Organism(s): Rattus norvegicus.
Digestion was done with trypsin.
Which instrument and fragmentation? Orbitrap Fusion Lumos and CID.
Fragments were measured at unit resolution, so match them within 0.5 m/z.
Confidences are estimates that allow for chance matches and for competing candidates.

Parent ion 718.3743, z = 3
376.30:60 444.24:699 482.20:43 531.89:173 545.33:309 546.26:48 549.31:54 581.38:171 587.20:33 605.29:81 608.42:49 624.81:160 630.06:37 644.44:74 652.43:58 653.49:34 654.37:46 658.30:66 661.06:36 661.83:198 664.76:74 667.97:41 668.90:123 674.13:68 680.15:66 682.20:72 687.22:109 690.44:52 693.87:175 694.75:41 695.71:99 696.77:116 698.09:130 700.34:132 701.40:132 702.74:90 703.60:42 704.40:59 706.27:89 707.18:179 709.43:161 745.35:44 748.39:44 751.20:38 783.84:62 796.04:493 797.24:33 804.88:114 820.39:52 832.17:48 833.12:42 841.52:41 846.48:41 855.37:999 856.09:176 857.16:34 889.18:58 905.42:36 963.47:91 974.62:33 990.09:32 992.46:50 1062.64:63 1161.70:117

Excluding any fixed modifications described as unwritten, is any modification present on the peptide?
Yes: a TMT 6/10/11-plex tag on the N-terminus and carbamidomethylation on C11.

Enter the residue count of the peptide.
The peptide has 18 residues.

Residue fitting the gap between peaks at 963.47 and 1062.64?
A residue mass of 99.07, that of valine (V), matches the observed gap of 99.17.

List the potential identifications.
[TMT6plex]-AAESDFIVVSC[Carbamidomethyl]SLTPATR
Confidence: very strong, 99%
Close rivals: none

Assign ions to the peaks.
444.24: y4+, 545.33: y5+, 658.30: y6+, 745.35: y7+, 905.42: y8+, 992.46: y9+, 652.43: y12++, 963.47: b7+, 1062.64: b8+, 531.89: b8++, 1161.70: b9+, 581.38: b9++, 624.81: b10++, 748.39: b12++, 804.88: b13++, 855.37: b14++, 990.09: b17++, 796.04: b13-H2O++

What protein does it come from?
Glyoxylate reductase/hydroxypyruvate reductase (Grhpr, A0A8J8XIM5), residues 250 to 267.

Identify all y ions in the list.
y4, y5, y6, y7, y8, y9 and y12.

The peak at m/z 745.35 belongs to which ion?
At m/z 745.35: y7+, corresponding to the last 7 residues (SLTPATR), charge 1+.